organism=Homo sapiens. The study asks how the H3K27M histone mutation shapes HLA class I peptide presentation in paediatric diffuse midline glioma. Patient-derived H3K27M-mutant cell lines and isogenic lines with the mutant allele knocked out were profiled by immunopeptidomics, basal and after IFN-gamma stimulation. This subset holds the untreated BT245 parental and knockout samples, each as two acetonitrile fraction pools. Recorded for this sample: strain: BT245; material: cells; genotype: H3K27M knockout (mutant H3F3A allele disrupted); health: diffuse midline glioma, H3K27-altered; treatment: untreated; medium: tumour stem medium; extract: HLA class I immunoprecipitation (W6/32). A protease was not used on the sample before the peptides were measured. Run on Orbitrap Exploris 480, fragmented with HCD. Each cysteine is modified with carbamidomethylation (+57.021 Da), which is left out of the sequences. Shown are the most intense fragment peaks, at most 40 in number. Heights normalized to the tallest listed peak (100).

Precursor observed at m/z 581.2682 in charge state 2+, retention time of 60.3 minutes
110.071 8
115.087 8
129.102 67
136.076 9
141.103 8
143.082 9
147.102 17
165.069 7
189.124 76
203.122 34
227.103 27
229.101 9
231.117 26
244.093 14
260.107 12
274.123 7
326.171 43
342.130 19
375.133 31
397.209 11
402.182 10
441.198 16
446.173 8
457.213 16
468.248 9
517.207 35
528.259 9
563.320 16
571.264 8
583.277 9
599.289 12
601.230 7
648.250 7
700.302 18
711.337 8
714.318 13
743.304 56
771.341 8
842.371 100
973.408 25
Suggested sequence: AAMQDPEVMVA (prob. 0.99)
Formula: C48H80N12O17S2
Bonds covered: 7 of 10
Fragment annotation:
115.087	a2
143.082	b2
189.124	y2
274.123	b3
326.171	internal PEV
342.130	internal DPE
375.133	internal MQD
402.182	b4
441.198	internal DPEV
446.173	internal AMQD
457.213	internal PEVM
517.207	b5
743.304	b7
842.371	b8
973.408	b9